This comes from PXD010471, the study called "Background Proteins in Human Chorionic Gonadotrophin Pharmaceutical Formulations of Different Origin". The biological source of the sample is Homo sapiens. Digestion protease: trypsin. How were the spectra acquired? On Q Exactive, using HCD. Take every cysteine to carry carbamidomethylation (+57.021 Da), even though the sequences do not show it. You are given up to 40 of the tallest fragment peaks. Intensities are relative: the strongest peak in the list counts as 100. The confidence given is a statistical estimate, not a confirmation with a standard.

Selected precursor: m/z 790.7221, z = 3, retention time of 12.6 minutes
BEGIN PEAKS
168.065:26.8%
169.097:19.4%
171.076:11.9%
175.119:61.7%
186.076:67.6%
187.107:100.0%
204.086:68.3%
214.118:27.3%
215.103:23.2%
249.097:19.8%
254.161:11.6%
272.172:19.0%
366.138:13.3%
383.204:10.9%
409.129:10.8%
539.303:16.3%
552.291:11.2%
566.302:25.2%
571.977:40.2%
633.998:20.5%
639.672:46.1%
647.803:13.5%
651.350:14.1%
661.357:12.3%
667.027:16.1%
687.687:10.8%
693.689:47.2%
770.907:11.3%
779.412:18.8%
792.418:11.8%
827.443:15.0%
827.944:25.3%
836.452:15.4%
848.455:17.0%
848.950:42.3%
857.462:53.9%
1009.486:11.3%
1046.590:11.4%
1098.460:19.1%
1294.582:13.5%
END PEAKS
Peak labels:
ion	m/z
y1 +R	175.12
y13(2+)	779.41
b2 +RP	254.16
b3 +E	383.20
b4 +R	539.30
y13-NH3(2+)	770.91
oxonium HexNAc-2H2O	168.07
oxonium HexNAc-H2O	186.08
oxonium HexNAc	204.09
oxonium HexHexNAc	366.14
Y0(3+)	571.98
Y1(3+)	639.67
Y0(2+)	857.46
Candidate peptides:
#1 RPEREPPPT[+656.2276]PPRER (90%)
Monoisotopic mass: 2369.1347 Da; Precursor error: +4.1 ppm; Intensity explained: 43%; Backbone bonds with an ion: 5 of 13; Source protein: Protein HEG homolog 1 (HEG1, Q9ULI3); Organism: Homo sapiens